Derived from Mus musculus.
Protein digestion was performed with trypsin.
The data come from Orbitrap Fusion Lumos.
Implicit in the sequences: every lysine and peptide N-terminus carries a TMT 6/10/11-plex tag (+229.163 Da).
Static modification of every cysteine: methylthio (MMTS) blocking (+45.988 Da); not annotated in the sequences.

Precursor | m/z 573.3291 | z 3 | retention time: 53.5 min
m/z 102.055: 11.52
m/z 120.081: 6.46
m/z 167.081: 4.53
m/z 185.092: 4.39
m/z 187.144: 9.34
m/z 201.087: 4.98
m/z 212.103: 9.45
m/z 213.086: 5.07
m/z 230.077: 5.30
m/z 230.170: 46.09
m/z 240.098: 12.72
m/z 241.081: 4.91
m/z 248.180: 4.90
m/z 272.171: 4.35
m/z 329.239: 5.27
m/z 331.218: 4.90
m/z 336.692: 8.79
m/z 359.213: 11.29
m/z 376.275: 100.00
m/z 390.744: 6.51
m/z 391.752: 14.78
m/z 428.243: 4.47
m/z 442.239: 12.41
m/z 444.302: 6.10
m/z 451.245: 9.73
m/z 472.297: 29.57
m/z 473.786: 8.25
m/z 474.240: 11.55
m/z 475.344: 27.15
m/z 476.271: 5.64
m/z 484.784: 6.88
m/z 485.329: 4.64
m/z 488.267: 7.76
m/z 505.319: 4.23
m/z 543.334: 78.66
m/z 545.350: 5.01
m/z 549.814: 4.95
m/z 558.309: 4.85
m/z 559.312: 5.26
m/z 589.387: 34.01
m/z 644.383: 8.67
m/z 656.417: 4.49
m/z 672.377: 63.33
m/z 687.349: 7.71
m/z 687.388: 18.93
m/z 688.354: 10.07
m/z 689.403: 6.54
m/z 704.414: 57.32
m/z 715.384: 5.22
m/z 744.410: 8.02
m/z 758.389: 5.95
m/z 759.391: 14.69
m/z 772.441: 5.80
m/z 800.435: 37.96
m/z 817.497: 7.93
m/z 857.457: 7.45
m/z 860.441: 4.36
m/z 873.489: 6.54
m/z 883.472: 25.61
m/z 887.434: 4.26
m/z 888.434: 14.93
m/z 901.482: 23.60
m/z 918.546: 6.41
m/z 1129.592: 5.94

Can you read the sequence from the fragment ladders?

The precursor has m/z 573.3291 and charge 3+, which gives a neutral mass of 1716.965 Da.

Starting from water plus a proton (19.018), the y series reads from the C-terminus:
y1 376.275: +357.257 = K(+229.16)
y2 475.344: +99.069 = V
y3 589.387: +114.043 = N
y4 704.414: +115.027 = perhaps D
y5 817.497: +113.083 = L/I
y6 918.546: +101.049 = T
From the end of the y ladder to the whole peptide (MH+): 799.43 = a gap (residues unknown)

With a proton (1.007) as the starting point, the b ladder from the N-terminus reads:
b1 359.213: +358.206 = E with the terminal +229.16
b2 472.297: +113.084 = L/I
b3 543.334: +71.037 = A
b4 672.377: +129.043 = E
b5 800.435: +128.058 = Q
b6 901.482: +101.047 = T
b8 1129.592: +228.110 = possibly D + L/I, or E + V, or M + P (order not shown)
Last b -> MH+ - H2O (whole peptide): 570.37 = a gap (residues unknown)

Together the steps give ELAEQTL[gap 115.027]NVK, with each open stretch written as its mass. Leu and Ile weigh the same, so both are written L.

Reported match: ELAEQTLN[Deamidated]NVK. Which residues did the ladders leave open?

Gap 115.027 -> N[Deamidated] (115.027)
Total: 1716.966 Da calculated, 1716.965 Da from the precursor.

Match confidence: 99%
Annotation: 376.275 is y1, 543.334 is b3, 672.377 is b4, 704.414 is y4, 230.170 is intact tag, 800.435 is b5, 589.387 is y3, 472.297 is b2, 475.344 is y2, 883.472 is b6-H2O, 901.482 is b6, 687.388 is y4-NH3, 102.055 is imm(E), 359.213 is b1, 644.383 is a4, 817.497 is y5, 873.489 is a6, 918.546 is y6, 444.302 is a2, 1129.592 is b8, 772.441 is a5, 230.077 is int(N[Deamidated]N), 201.087 is int(AE), 331.218 is a1